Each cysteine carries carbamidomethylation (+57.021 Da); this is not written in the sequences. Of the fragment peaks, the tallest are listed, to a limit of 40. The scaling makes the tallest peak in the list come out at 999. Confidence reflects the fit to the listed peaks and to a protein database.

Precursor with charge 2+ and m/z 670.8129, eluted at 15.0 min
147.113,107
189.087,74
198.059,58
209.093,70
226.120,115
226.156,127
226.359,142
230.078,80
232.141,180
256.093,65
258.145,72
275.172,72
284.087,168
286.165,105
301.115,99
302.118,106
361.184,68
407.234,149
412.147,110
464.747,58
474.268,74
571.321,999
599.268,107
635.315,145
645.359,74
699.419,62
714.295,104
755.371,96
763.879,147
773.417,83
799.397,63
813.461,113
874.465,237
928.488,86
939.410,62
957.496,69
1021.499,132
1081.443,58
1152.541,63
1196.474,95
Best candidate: STMM(+15.99)TQEQIQK (prob. 99%)
Precursor mass error: +0.0 ppm
Share of listed intensity explained: 22%
Backbone bonds with an ion: 7 of 10
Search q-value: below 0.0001
Protein: Unconventional myosin-VI (MYO6, Q9UM54)
Taxon: Homo sapiens
Stretches of unproven order: S1-T2, E7-I9
Labelled peaks:
147.113,107 (y1)
189.087,74 (b2)
198.059,58 (?)
209.093,70 (?)
226.120,115 (?)
226.156,127 (?)
226.359,142 (?)
230.078,80 (?)
232.141,180 (?)
256.093,65 (?)
258.145,72 (y2-NH3)
275.172,72 (y2)
284.087,168 (?)
286.165,105 (?)
301.115,99 (?)
302.118,106 (b3-H2O)
361.184,68 (?)
407.234,149 (?)
412.147,110 (?)
464.747,58 (?)
474.268,74 (?)
571.321,999 (?)
599.268,107 (?)
635.315,145 (?)
645.359,74 (y5)
699.419,62 (?)
714.295,104 (?)
755.371,96 (?)
763.879,147 (?)
773.417,83 (y6)
799.397,63 (?)
813.461,113 (?)
874.465,237 (y7)
928.488,86 (?)
939.410,62 (?)
957.496,69 (y8-CH4SO)
1021.499,132 (y8)
1081.443,58 (?)
1152.541,63 (y9)
1196.474,95 (?)

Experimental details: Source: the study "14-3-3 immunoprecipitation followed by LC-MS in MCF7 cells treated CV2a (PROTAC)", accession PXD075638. Sample origin: Homo sapiens. Experimental condition: strain: MCF7; material: cells; extract: pan-14-3-3 immunoprecipitation. Proteins were proteolysed with trypsin. Instrument and fragmentation method: Orbitrap Exploris 480, HCD.